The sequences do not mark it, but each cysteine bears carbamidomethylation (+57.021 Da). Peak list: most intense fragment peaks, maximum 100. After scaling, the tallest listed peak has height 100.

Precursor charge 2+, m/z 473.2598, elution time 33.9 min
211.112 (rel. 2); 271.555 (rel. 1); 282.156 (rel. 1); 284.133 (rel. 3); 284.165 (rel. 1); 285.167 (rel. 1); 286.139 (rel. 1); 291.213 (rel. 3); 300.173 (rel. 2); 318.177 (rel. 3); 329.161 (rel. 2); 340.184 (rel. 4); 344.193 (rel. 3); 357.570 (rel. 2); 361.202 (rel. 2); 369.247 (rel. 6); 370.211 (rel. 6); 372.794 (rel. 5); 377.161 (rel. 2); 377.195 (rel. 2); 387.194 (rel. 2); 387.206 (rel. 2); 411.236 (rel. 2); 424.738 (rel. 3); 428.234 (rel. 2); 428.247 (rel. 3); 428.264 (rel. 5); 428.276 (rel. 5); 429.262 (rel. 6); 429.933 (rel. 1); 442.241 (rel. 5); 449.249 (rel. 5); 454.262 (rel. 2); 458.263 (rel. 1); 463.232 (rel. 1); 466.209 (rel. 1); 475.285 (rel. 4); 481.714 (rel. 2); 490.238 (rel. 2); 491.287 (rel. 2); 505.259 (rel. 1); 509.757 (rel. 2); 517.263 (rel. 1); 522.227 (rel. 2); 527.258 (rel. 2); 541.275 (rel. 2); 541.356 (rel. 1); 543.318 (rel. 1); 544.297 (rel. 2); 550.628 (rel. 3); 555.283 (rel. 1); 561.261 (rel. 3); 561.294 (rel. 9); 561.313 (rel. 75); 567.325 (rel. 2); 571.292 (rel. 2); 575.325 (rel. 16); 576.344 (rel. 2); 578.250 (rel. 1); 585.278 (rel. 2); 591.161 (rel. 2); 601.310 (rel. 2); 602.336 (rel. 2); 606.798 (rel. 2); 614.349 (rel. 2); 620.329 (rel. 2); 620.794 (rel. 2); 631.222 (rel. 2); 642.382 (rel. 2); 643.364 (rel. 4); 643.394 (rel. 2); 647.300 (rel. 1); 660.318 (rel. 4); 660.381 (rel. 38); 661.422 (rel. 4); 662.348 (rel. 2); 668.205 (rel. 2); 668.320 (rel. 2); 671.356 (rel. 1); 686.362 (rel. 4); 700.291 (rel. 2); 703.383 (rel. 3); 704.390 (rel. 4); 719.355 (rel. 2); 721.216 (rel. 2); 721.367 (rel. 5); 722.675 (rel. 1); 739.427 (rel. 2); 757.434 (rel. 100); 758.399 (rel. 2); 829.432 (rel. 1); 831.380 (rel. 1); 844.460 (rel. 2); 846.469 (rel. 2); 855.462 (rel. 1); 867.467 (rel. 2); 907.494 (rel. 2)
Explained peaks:
mz,ion
286.139,b3
370.211,y6-18(2+)
561.313,y4
660.381,y5
739.427,y6-18
757.434,y6
844.460,y7
Hits:
- TSPVSLWR (prob. 0.99)
Mods: none; Chemical formula: C43H68N12O12; Calculated mass: 944.5080 Da; Mass error: -3.1 ppm; Bonds covered: 4 of 7; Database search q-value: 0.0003; From protein: DoxX family protein (CCNA_03366, A0A0H3CC51); Neutral mass: 944.505 Da; Stretches of unproven order: S5-R8

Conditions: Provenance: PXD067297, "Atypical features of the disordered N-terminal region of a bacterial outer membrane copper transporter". Biological source: Caulobacter vibrioides NA1000. Sample conditions: strain: NA1000; medium: PYE. The enzyme used for digestion was trypsin. The experiment used timsTOF Pro as its mass spectrometer.